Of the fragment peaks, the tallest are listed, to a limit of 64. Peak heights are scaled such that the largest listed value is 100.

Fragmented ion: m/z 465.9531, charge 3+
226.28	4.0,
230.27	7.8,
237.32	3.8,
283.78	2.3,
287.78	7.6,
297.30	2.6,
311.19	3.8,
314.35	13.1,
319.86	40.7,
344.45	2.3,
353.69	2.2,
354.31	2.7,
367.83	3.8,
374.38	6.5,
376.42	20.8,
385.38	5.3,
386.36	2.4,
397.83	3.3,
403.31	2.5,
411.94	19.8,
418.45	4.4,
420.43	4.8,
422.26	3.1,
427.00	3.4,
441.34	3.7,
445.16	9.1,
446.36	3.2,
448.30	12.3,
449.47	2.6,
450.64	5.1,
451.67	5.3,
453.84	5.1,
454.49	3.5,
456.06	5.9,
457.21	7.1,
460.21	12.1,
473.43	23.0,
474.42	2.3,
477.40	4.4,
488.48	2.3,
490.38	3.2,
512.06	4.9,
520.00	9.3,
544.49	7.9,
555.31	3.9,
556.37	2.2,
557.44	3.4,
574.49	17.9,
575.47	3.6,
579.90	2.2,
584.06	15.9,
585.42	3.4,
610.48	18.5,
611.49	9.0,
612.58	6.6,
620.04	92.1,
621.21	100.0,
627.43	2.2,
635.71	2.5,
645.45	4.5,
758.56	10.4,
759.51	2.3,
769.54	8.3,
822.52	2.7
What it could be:
1. [TMT6plex]-RHDLAPTK[TMT6plex]: confident
Monoisotopic mass: 1394.8400 Da; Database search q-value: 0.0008; Taxon: Homo sapiens; Observed mass: 1394.837 Da
Matched peaks: y2 at 477.40, y3 at 574.49, y4 at 645.45, y5 at 758.56, b3^2 at 319.86, b5 at 822.52, b5^2 at 411.94, y4-H2O^2 at 314.35, a3 at 610.48, y1 or b4^2 at 376.42, y3 M+1 at 575.47, y5 M+1 at 759.51

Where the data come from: The material is from Homo sapiens. Digestion was done with trypsin. Fragmentation by CID; spectra measured on Orbitrap Fusion Lumos. Fragments were measured at unit resolution, so match them within 0.5 m/z.